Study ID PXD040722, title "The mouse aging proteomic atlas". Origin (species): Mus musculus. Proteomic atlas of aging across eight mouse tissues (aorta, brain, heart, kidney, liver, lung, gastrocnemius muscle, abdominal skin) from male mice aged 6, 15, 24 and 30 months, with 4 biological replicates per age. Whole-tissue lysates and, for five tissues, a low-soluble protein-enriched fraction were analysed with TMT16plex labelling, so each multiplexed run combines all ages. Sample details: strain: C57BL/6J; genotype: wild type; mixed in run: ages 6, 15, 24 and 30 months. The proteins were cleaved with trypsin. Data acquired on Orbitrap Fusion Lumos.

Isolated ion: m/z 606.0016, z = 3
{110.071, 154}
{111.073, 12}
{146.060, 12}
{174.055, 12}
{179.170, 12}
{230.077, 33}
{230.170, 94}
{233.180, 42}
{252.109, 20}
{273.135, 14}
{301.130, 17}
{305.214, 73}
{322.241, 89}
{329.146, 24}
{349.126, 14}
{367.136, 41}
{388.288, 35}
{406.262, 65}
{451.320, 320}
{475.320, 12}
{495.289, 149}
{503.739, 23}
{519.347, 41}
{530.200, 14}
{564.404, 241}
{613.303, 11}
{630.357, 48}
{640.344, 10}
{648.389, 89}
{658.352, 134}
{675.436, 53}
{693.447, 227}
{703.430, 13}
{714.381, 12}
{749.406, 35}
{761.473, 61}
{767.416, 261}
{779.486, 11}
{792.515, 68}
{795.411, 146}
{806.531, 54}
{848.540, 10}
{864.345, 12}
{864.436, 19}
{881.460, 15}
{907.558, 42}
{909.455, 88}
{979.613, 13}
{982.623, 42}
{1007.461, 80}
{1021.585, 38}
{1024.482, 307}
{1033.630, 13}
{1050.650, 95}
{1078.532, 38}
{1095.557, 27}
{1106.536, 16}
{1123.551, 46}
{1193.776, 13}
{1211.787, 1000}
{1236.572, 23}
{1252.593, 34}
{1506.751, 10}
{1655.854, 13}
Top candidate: (+304.21)-W(+3.99)YHNDVELK(+304.21) (0.90)
Modified residues: a TMTpro tag on the N-terminus, oxidation to kynurenine on W1 and a TMTpro tag on K9
Monoisotopic mass: 1814.9812 Da
Bond coverage: 8 of 8
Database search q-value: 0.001
From protein: Titin (Ttn, A2ASS6)
Location: 2305-2313
Taxon: Mus musculus
Measured neutral mass: 1814.983 Da
Peak assignments:
110.07	imm. H
111.07	imm. H isotope
230.08	int(ND)
252.11	int(HN)
273.14	int(YH-CO)
301.13	int(YH)
305.21	cleaved tag
329.15	int(NDV)
367.14	int(HND)
451.32	y1
495.29	b1
503.74	b5-H2O(2+)
530.20	int(YHND)
564.40	y2
630.36	a2
640.34	b2-H2O
658.35	b2
675.44	y3-H2O
693.45	y3
767.42	a3
792.52	y4
795.41	b3
881.46	a4
909.46	b4
1007.46	b5-NH3
1021.59	y6
1024.48	b5
1095.56	a6
1123.55	b6
1252.59	b7